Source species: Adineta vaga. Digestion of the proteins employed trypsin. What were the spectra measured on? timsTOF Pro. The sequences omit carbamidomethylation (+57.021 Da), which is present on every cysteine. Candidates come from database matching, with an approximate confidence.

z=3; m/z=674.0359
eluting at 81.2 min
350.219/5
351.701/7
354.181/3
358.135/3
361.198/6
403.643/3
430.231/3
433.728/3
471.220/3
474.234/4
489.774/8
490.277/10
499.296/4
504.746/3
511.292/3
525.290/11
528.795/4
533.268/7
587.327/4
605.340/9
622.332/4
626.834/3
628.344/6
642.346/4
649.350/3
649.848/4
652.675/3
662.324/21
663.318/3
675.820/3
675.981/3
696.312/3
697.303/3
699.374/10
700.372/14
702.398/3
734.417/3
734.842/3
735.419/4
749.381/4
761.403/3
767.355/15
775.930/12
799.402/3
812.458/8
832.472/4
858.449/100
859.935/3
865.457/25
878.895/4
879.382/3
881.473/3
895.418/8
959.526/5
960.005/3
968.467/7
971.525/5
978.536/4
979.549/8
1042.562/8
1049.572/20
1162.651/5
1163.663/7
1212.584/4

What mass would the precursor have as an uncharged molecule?
2019.086 Da, the result of (m/z minus 1.00728) times 3.

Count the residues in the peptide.
Length: 18 residues.

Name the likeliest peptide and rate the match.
{"LHVPASPYIALPVSVDWR": "99%"}

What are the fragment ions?
858.45 → y(7)
865.46 → b(8)
662.32 → y(5)
1049.57 → b(10)
525.29 → b(10) 2+
490.28 → b(9) 2+ 13C
699.37 → y(12)-H2O 2+
605.34 → b(6)
489.77 → b(9) 2+
1042.56 → y(9)
351.70 → b(7) 2+
1163.66 → b(11) 13C
361.20 → y(2)
1162.65 → b(11)
971.53 → y(8)
350.22 → b(3)
978.54 → b(9)
587.33 → b(6)-H2O
761.40 → y(6)
702.40 → b(7)

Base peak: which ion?
Ion: y(7). m/z: 858.449. Corresponds to the last 7 residues (PVSVDWR), charge 1+.